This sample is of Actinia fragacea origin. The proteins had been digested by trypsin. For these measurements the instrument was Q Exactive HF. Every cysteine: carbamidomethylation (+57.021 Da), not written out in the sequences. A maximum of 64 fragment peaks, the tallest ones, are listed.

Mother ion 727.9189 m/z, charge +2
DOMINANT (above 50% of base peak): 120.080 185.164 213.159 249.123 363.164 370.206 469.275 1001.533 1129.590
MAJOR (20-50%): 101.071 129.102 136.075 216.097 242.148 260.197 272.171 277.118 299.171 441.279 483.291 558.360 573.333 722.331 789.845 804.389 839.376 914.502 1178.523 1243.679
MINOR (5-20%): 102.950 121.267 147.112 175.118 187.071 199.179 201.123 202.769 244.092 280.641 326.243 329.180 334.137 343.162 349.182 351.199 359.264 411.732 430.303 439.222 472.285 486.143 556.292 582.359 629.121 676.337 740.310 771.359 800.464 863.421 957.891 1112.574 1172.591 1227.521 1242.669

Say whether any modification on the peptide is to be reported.
Negative.

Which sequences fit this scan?
LVLQSNNLTSLPR (prob. 99%)

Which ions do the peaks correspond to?
  175.118 y1
  272.171 y2
  472.285 y4
  573.333 y5
  800.464 y7
  914.502 y8
  1001.533 y9
  1129.590 y10
  1242.669 y11
  213.159 b2
  326.243 b3
  1112.574 y10-NH3
  556.292 y10-H2O^2+
  185.164 a2
  329.180 internal LQS
  101.071 imm(Q)
  1243.679 y11 13C

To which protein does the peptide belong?
Leucine-rich repeat protein soc-2 homolog (LOC116301832, A0A6P8IJ61, Actinia tenebrosa), residues 462 to 474.

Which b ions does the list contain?
b2 and b3.

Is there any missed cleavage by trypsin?
Count: 0.

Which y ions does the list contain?
y1, y2, y4, y5, y7, y8, y9, y10 and y11.